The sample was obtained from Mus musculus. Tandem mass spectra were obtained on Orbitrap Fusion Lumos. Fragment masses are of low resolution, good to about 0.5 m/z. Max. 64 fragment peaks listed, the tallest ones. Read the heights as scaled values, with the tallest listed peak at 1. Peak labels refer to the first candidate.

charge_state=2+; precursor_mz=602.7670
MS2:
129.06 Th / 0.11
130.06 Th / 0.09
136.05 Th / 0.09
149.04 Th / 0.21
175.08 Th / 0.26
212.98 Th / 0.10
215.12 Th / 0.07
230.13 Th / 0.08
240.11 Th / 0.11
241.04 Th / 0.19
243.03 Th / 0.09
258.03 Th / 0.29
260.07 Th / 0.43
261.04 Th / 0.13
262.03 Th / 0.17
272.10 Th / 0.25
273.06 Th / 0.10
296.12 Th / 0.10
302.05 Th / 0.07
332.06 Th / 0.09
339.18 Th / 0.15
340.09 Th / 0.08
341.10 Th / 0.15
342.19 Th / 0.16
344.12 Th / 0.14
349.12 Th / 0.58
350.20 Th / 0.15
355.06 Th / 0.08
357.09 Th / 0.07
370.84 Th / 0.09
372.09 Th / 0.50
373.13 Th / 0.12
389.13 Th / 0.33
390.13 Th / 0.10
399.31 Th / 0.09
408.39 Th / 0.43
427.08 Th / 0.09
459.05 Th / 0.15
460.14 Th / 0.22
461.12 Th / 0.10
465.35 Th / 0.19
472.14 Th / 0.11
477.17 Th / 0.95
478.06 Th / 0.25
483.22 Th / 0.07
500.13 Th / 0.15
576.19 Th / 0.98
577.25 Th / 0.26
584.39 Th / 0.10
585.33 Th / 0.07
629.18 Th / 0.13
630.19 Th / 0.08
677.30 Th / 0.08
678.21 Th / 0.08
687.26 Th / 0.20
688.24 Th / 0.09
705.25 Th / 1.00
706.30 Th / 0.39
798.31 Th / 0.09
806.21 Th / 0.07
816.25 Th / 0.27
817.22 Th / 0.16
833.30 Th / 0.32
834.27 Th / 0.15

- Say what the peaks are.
  175.08 [y1+] | 262.03 [y2+] | 349.12 [y3+] | 477.17 [y4+] | 576.19 [y5+] | 705.25 [y6+] | 833.30 [y7+] | 241.04 [b2+] | 372.09 [b3+] | 500.13 [b4+] | 629.18 [b5+] | 332.06 [y3-NH3+] | 460.14 [y4-NH3+] | 687.26 [y6-H2O+] | 355.06 [b3-NH3+] | 212.98 [a2+] | 344.12 [a3+] | 472.14 [a4+] | 350.20 [y3+ isotope] | 373.13 [b3+ isotope] | 478.06 [y4+ isotope] | 577.25 [y5+ isotope] | 706.30 [y6+ isotope] | 834.27 [y7+ isotope]

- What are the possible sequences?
  1. (-nh3)-QEMQEVQSSR [0.99]

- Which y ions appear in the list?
  y1, y2, y3, y4, y5, y6 and y7.

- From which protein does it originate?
  Heterogeneous nuclear ribonucleoproteins A2/B1 (Hnrnpa2b1, O88569), residues 191 to 200.